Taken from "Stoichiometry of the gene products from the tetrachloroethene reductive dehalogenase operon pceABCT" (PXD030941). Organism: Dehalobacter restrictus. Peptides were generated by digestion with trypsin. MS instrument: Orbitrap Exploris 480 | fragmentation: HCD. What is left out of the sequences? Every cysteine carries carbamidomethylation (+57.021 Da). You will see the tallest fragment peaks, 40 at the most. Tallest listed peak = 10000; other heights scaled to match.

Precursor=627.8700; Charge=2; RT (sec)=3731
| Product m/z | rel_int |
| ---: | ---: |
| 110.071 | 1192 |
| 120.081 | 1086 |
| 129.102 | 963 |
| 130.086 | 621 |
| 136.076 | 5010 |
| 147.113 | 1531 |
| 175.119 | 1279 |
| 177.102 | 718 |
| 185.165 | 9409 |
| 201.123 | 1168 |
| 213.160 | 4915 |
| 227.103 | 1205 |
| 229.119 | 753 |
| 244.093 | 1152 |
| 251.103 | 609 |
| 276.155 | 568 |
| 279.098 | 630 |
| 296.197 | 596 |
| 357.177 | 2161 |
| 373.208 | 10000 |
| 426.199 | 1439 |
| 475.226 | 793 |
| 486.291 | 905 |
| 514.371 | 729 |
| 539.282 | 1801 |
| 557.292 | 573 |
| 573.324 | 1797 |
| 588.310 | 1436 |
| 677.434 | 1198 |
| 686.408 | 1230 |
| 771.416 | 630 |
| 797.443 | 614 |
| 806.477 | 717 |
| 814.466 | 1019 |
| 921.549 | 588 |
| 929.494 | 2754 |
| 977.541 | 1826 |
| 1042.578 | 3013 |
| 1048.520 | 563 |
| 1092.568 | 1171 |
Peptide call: LVIDQISIPEK 99%
Mods: none
Elemental formula: C57H99N13O18
Monoisotopic mass: 1253.7231 Da
Error: +1.9 ppm
Bond coverage: 9 of 10
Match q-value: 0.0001
Protein match: Bifunctional NAD(P)H-hydrate repair enzyme (nnrD, A0A857DJ22)
Species: Dehalobacter restrictus
Stretches of unproven order: L1-V2
Ions assigned:
- y3, 373.208
- a2, 185.165
- b2, 213.160
- y9, 1042.578
- y8, 929.494
- int IDQ, 357.177
- y5, 573.324
- y1, 147.113
- y6, 686.408
- int PE, 227.103
- int IS, 201.123
- int DQ, 244.093
- y7, 814.466
- y1-H2O, 129.102
- y4, 486.291
- int ID, 229.119
- y1-NH3, 130.086
- y7-NH3, 797.443
- y2, 276.155
Looks chimeric with: YDGNEYLILR/2 at m/z 628.32, with y1 175.119, b2 279.098, y4 514.371, y5 677.434, y6 806.477, y8 977.541, y9 1092.568